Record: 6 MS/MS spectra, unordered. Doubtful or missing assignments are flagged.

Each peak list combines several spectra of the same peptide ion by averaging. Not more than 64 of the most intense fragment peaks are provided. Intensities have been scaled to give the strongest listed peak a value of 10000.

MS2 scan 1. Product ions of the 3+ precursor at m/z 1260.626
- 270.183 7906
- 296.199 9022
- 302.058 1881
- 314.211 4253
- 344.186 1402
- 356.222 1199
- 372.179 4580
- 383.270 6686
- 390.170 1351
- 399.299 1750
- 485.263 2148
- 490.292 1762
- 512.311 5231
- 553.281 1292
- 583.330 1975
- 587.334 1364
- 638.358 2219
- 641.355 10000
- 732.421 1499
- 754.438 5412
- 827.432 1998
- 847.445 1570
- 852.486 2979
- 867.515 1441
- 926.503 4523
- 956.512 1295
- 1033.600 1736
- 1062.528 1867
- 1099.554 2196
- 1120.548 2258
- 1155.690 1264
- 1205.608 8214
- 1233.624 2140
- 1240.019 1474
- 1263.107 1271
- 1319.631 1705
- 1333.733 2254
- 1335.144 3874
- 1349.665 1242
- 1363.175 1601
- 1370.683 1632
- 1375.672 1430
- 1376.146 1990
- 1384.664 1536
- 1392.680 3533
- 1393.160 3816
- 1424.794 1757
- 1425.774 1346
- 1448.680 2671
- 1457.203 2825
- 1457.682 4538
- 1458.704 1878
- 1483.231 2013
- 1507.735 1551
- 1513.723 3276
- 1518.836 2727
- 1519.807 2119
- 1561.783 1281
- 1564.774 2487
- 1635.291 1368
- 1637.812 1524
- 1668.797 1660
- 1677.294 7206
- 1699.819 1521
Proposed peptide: LSIIPEYTLNSTLSWQAREDLSMQTTFTWYGK
Conf.: low, 60%
Annotated peaks:
- 270.183 7906 <?>
- 296.199 9022 <b3-H2O>
- 302.058 1881 <?>
- 314.211 4253 <b3>
- 344.186 1402 <?>
- 356.222 1199 <?>
- 372.179 4580 <?>
- 383.270 6686 <?>
- 390.170 1351 <?>
- 399.299 1750 <?>
- 485.263 2148 <?>
- 490.292 1762 <?>
- 512.311 5231 <?>
- 553.281 1292 <y4>
- 583.330 1975 <?>
- 587.334 1364 <?>
- 638.358 2219 <?>
- 641.355 10000 <?>
- 732.421 1499 <?>
- 754.438 5412 <?>
- 827.432 1998 <?>
- 847.445 1570 <?>
- 852.486 2979 <?>
- 867.515 1441 <?>
- 926.503 4523 <?>
- 956.512 1295 <?>
- 1033.600 1736 <?>
- 1062.528 1867 <?>
- 1099.554 2196 <?>
- 1120.548 2258 <?>
- 1155.690 1264 <?>
- 1205.608 8214 <?>
- 1233.624 2140 <?>
- 1240.019 1474 <?>
- 1263.107 1271 <?>
- 1319.631 1705 <?>
- 1333.733 2254 <?>
- 1335.144 3874 <?>
- 1349.665 1242 <y11>
- 1363.175 1601 <?>
- 1370.683 1632 <?>
- 1375.672 1430 <y23^2+>
- 1376.146 1990 <?>
- 1384.664 1536 <?>
- 1392.680 3533 <?>
- 1393.160 3816 <?>
- 1424.794 1757 <?>
- 1425.774 1346 <?>
- 1448.680 2671 <?>
- 1457.203 2825 <?>
- 1457.682 4538 <?>
- 1458.704 1878 <?>
- 1483.231 2013 <?>
- 1507.735 1551 <?>
- 1513.723 3276 <?>
- 1518.836 2727 <?>
- 1519.807 2119 <?>
- 1561.783 1281 <?>
- 1564.774 2487 <?>
- 1635.291 1368 <?>
- 1637.812 1524 <?>
- 1668.797 1660 <y28-NH3^2+>
- 1677.294 7206 <y28^2+>
- 1699.819 1521 <?>

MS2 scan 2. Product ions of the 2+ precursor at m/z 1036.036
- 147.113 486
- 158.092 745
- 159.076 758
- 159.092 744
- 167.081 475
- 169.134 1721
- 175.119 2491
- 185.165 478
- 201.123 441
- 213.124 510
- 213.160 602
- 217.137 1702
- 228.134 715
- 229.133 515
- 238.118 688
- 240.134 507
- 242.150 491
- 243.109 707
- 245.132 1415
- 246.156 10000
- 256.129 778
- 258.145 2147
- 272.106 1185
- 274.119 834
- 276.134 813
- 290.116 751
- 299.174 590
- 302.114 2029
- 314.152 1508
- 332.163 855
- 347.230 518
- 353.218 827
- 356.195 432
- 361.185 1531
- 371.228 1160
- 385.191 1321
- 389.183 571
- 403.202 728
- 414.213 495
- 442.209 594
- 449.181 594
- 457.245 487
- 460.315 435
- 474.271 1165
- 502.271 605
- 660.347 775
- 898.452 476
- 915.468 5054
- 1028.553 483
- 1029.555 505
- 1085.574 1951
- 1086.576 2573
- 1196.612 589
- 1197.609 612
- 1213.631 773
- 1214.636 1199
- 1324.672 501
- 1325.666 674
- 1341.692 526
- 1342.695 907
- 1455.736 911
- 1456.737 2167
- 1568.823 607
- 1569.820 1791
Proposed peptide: LMSAVLN[Deamidated]QQGLPSAWLDAR
Conf.: high, 99%
Annotated peaks:
- 147.113 486 <?>
- 158.092 745 <y1-NH3>
- 159.076 758 <internal-SA>
- 159.092 744 <imm(W)>
- 167.081 475 <?>
- 169.134 1721 <?>
- 175.119 2491 <y1>
- 185.165 478 <internal-VL-CO>
- 201.123 441 <?>
- 213.124 510 <?>
- 213.160 602 <internal-VL>
- 217.137 1702 <a2>
- 228.134 715 <?>
- 229.133 515 <y2-NH3>
- 238.118 688 <internal-PSA-H2O>
- 240.134 507 <internal-SAV-H2O>
- 242.150 491 <?>
- 243.109 707 <?>
- 245.132 1415 <b2>
- 246.156 10000 <y2>
- 256.129 778 <internal-PSA>
- 258.145 2147 <internal-SAV>
- 272.106 1185 <internal-MSA-H2O>
- 274.119 834 <?>
- 276.134 813 <?>
- 290.116 751 <internal-MSA>
- 299.174 590 <internal-QGL>
- 302.114 2029 <?>
- 314.152 1508 <b3-H2O>
- 332.163 855 <b3>
- 347.230 518 <?>
- 353.218 827 <?>
- 356.195 432 <?>
- 361.185 1531 <y3>
- 371.228 1160 <internal-SAVL>
- 385.191 1321 <b4-H2O>
- 389.183 571 <internal-MSAV>
- 403.202 728 <b4>
- 414.213 495 <?>
- 442.209 594 <internal-PSAW>
- 449.181 594 <?>
- 457.245 487 <y4-NH3>
- 460.315 435 <?>
- 474.271 1165 <y4>
- 502.271 605 <b5>
- 660.347 775 <y5>
- 898.452 476 <?>
- 915.468 5054 <y8>
- 1028.553 483 <y9>
- 1029.555 505 <y9 isotope>
- 1085.574 1951 <y10>
- 1086.576 2573 <y10 isotope>
- 1196.612 589 <y11-NH3>
- 1197.609 612 <y11-NH3 isotope>
- 1213.631 773 <y11>
- 1214.636 1199 <?>
- 1324.672 501 <y12-NH3>
- 1325.666 674 <y12-NH3 isotope>
- 1341.692 526 <y12>
- 1342.695 907 <?>
- 1455.736 911 <?>
- 1456.737 2167 <?>
- 1568.823 607 <?>
- 1569.820 1791 <?>

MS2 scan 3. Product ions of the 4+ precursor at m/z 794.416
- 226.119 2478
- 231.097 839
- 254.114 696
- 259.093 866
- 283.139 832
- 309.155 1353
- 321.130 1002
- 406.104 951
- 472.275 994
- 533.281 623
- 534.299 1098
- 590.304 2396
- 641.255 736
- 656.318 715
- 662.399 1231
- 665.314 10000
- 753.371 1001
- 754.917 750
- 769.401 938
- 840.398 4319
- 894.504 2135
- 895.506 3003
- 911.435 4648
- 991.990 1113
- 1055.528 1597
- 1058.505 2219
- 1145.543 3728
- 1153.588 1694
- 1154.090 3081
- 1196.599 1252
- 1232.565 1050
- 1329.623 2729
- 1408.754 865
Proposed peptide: LTSGLPQTAPVSENSNAVVIQYQDKPYVR
Conf.: fairly high, 90%
Source protein: Cellulose biosynthesis protein BcsG (bcsG, P37659)
Annotated peaks:
- 226.119 2478 <?>
- 231.097 839 <?>
- 254.114 696 <?>
- 259.093 866 <?>
- 283.139 832 <?>
- 309.155 1353 <?>
- 321.130 1002 <?>
- 406.104 951 <?>
- 472.275 994 <b5>
- 533.281 623 <?>
- 534.299 1098 <y4>
- 590.304 2396 <?>
- 641.255 736 <?>
- 656.318 715 <?>
- 662.399 1231 <y5>
- 665.314 10000 <?>
- 753.371 1001 <?>
- 754.917 750 <?>
- 769.401 938 <y20^3+>
- 840.398 4319 <?>
- 894.504 2135 <?>
- 895.506 3003 <?>
- 911.435 4648 <?>
- 991.990 1113 <?>
- 1055.528 1597 <y18^2+>
- 1058.505 2219 <?>
- 1145.543 3728 <?>
- 1153.588 1694 <y20^2+>
- 1154.090 3081 <y20^2+ isotope>
- 1196.599 1252 <y9>
- 1232.565 1050 <?>
- 1329.623 2729 <?>
- 1408.754 865 <y11>

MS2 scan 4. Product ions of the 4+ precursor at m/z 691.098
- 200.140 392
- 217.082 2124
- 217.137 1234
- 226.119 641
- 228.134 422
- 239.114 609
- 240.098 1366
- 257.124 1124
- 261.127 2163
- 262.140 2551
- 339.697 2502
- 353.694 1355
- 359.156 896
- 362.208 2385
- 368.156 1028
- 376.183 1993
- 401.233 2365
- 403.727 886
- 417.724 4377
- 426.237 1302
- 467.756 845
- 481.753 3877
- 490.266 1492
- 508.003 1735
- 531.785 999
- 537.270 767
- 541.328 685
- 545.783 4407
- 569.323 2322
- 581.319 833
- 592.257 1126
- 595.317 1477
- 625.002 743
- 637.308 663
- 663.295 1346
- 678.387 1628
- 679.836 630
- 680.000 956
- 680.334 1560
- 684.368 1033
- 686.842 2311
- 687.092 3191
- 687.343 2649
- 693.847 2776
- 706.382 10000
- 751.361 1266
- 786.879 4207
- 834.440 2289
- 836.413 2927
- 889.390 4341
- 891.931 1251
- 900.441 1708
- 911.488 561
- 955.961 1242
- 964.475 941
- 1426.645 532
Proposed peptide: MLRPAHQQQVADILRDPEASENDK
Conf.: high, 99%
Source protein: Fumarate hydratase class I, aerobic (fumA, P0AC33)
Annotated peaks:
- 200.140 392 <internal-QV-CO>
- 217.082 2124 <internal-SE>
- 217.137 1234 <a2>
- 226.119 641 <?>
- 228.134 422 <internal-QV>
- 239.114 609 <?>
- 240.098 1366 <?>
- 257.124 1124 <internal-QQ>
- 261.127 2163 <?>
- 262.140 2551 <y2>
- 339.697 2502 <?>
- 353.694 1355 <b6^2+>
- 359.156 896 <y3-NH3>
- 362.208 2385 <?>
- 368.156 1028 <?>
- 376.183 1993 <y3>
- 401.233 2365 <b3>
- 403.727 886 <?>
- 417.724 4377 <b7^2+>
- 426.237 1302 <?>
- 467.756 845 <?>
- 481.753 3877 <b8^2+>
- 490.266 1492 <?>
- 508.003 1735 <?>
- 531.785 999 <?>
- 537.270 767 <b9-NH3^2+>
- 541.328 685 <a5>
- 545.783 4407 <b9^2+>
- 569.323 2322 <b5>
- 581.319 833 <?>
- 592.257 1126 <y5>
- 595.317 1477 <b10^2+>
- 625.002 743 <b16^3+>
- 637.308 663 <y11^2+>
- 663.295 1346 <y6>
- 678.387 1628 <a6>
- 679.836 630 <b12-NH3^2+>
- 680.000 956 <?>
- 680.334 1560 <?>
- 684.368 1033 <?>
- 686.842 2311 <prec-NH3^4+>
- 687.092 3191 <prec-NH3^4+ isotope>
- 687.343 2649 <prec-NH3^4+ 2nd isotope>
- 693.847 2776 <y12^2+>
- 706.382 10000 <b6>
- 751.361 1266 <y13^2+>
- 786.879 4207 <y14^2+>
- 834.440 2289 <b7>
- 836.413 2927 <y15^2+>
- 889.390 4341 <y8>
- 891.931 1251 <y16-NH3^2+>
- 900.441 1708 <y16^2+>
- 911.488 561 <?>
- 955.961 1242 <y17-NH3^2+>
- 964.475 941 <y17^2+>
- 1426.645 532 <?>

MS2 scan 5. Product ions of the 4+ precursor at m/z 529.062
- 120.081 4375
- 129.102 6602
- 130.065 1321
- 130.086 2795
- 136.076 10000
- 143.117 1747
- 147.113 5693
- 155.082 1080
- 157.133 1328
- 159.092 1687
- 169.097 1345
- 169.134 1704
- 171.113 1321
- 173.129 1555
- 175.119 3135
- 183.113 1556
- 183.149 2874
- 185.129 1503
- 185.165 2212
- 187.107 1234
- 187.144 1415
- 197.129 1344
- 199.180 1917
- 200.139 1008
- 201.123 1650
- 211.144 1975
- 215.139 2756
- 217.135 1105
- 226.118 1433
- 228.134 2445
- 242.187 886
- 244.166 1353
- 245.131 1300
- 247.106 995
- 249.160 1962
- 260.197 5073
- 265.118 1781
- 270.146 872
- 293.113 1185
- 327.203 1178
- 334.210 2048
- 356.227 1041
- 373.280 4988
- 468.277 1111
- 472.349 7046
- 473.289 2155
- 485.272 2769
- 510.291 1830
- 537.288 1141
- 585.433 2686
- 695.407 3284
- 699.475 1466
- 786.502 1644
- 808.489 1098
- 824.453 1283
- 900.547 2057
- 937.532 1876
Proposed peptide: LNKEPIIEYLNSNIVLLK
Conf.: high, 99%
Source protein: Aconitate hydratase B (acnB, P36683)
Annotated peaks:
- 120.081 4375 <?>
- 129.102 6602 <y1-H2O>
- 130.065 1321 <?>
- 130.086 2795 <y1-NH3>
- 136.076 10000 <imm(Y)>
- 143.117 1747 <?>
- 147.113 5693 <y1>
- 155.082 1080 <?>
- 157.133 1328 <?>
- 159.092 1687 <?>
- 169.097 1345 <?>
- 169.134 1704 <?>
- 171.113 1321 <?>
- 173.129 1555 <?>
- 175.119 3135 <?>
- 183.113 1556 <?>
- 183.149 2874 <internal-PI-CO>
- 185.129 1503 <?>
- 185.165 2212 <?>
- 187.107 1234 <?>
- 187.144 1415 <y3^2+>
- 197.129 1344 <?>
- 199.180 1917 <?>
- 200.139 1008 <a2>
- 201.123 1650 <?>
- 211.144 1975 <internal-PI>
- 215.139 2756 <?>
- 217.135 1105 <?>
- 226.118 1433 <?>
- 228.134 2445 <b2>
- 242.187 886 <y2-H2O>
- 244.166 1353 <?>
- 245.131 1300 <?>
- 247.106 995 <?>
- 249.160 1962 <?>
- 260.197 5073 <y2>
- 265.118 1781 <internal-EY-CO>
- 270.146 872 <?>
- 293.113 1185 <internal-EY>
- 327.203 1178 <internal-NIV>
- 334.210 2048 <?>
- 356.227 1041 <b3>
- 373.280 4988 <y3>
- 468.277 1111 <internal-KEPI>
- 472.349 7046 <y4>
- 473.289 2155 <?>
- 485.272 2769 <b4>
- 510.291 1830 <?>
- 537.288 1141 <?>
- 585.433 2686 <y5>
- 695.407 3284 <b6>
- 699.475 1466 <y6>
- 786.502 1644 <y7>
- 808.489 1098 <b7>
- 824.453 1283 <?>
- 900.547 2057 <y8>
- 937.532 1876 <b8>

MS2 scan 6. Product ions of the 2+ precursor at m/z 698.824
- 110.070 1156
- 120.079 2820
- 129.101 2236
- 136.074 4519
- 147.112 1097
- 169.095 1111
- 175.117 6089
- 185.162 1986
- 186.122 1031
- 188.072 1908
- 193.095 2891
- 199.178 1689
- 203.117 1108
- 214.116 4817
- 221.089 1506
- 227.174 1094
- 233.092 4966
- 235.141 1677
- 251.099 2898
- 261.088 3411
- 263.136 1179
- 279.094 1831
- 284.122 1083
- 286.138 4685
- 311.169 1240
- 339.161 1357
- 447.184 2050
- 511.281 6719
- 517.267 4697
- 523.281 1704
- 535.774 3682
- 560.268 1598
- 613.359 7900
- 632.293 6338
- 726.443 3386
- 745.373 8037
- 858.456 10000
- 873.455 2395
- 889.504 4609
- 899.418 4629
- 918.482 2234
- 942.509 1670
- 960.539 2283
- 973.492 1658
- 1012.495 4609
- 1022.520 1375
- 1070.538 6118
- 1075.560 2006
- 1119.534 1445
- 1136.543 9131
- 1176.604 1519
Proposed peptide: MEN[Deamidated]YLIDNLDR
Conf.: high, 99%
Source protein: Regulatory protein AsnC (asnC, P0ACI6)
Annotated peaks:
- 110.070 1156 <?>
- 120.079 2820 <?>
- 129.101 2236 <?>
- 136.074 4519 <imm(Y)>
- 147.112 1097 <?>
- 169.095 1111 <?>
- 175.117 6089 <y1>
- 185.162 1986 <?>
- 186.122 1031 <?>
- 188.072 1908 <?>
- 193.095 2891 <?>
- 199.178 1689 <internal-LI-CO>
- 203.117 1108 <?>
- 214.116 4817 <?>
- 221.089 1506 <?>
- 227.174 1094 <internal-LI>
- 233.092 4966 <a2>
- 235.141 1677 <?>
- 251.099 2898 <internal-N[Deamidated]Y-CO>
- 261.088 3411 <b2>
- 263.136 1179 <?>
- 279.094 1831 <internal-N[Deamidated]Y>
- 284.122 1083 <?>
- 286.138 4685 <?>
- 311.169 1240 <?>
- 339.161 1357 <?>
- 447.184 2050 <?>
- 511.281 6719 <?>
- 517.267 4697 <y4>
- 523.281 1704 <?>
- 535.774 3682 <?>
- 560.268 1598 <y9-NH3^2+>
- 613.359 7900 <?>
- 632.293 6338 <y5>
- 726.443 3386 <?>
- 745.373 8037 <y6>
- 858.456 10000 <y7>
- 873.455 2395 <?>
- 889.504 4609 <?>
- 899.418 4629 <?>
- 918.482 2234 <?>
- 942.509 1670 <?>
- 960.539 2283 <?>
- 973.492 1658 <?>
- 1012.495 4609 <?>
- 1022.520 1375 <?>
- 1070.538 6118 <?>
- 1075.560 2006 <?>
- 1119.534 1445 <?>
- 1136.543 9131 <y9>
- 1176.604 1519 <?>

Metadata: Sample species: Escherichia coli. Fragmentation type: HCD.